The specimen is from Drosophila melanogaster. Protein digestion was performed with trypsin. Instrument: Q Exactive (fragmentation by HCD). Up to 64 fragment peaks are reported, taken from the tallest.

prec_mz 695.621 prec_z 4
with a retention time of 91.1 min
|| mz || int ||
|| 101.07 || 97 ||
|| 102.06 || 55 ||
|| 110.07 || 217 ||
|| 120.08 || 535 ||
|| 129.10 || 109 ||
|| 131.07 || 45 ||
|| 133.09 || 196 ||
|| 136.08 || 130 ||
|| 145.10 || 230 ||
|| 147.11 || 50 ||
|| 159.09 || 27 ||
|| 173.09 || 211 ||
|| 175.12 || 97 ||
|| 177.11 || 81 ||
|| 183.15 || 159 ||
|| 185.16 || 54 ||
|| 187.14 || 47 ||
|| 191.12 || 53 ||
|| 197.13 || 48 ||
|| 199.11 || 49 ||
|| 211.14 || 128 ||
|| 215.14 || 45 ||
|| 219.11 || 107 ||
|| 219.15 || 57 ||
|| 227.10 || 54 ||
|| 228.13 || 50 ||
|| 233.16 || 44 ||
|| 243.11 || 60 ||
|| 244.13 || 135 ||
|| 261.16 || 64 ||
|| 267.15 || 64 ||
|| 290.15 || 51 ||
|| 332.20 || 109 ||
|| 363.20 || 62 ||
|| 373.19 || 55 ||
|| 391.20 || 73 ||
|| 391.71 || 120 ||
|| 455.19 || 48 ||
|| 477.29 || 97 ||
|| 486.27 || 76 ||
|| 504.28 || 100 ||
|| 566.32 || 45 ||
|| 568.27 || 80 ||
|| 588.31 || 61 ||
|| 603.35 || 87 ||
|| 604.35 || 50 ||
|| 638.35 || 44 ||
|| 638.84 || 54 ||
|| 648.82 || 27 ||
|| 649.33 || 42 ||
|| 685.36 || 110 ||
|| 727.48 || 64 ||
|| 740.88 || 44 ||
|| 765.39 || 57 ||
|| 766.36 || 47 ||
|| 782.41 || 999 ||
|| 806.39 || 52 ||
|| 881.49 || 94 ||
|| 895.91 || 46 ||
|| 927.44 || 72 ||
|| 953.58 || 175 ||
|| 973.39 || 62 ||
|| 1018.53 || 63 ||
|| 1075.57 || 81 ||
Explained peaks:
imm Q: 101.07
imm E: 102.06
imm H: 110.07
imm F: 120.08
imm Y: 136.08
a2: 145.10
b2: 173.09
y1: 175.12
int PI-28: 183.15
int AF-28: 191.12
int VP: 197.13
int PI: 211.14
int AF: 219.11
int LN: 228.13
int FL-28: 233.16
int NQ: 243.11
b3: 244.13
int FL: 261.16
int AAF: 290.15
int AFL: 332.20
y3: 363.20
b4-18: 373.19
b4: 391.20
y7(2+): 391.71
b5-18: 486.27
b5: 504.28
y5: 588.31
b6: 603.35
y6: 685.36
y13(2+): 740.88
y7-17: 765.39
y7: 782.41
y14(2+): 806.39
y8: 881.49
y16(2+): 927.44
y9: 1018.53
y10: 1075.57
Proposed sequence: TAAFLVPILNQMYELGHVPPPQSTR
P(correct): 0.99
Modified residues: none | Chemical formula: C127H199N33O35S | Calculated mass: 2778.4527 Da | Explained intensity: 73% | Cleavages seen: 16 of 24 | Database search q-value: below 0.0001 | Precursor neutral mass: 2778.455 Da | Order not shown by the fragments: T1-A2, P7-L9, N10-Q11, Y13-L15, P21-Q22, S23-T24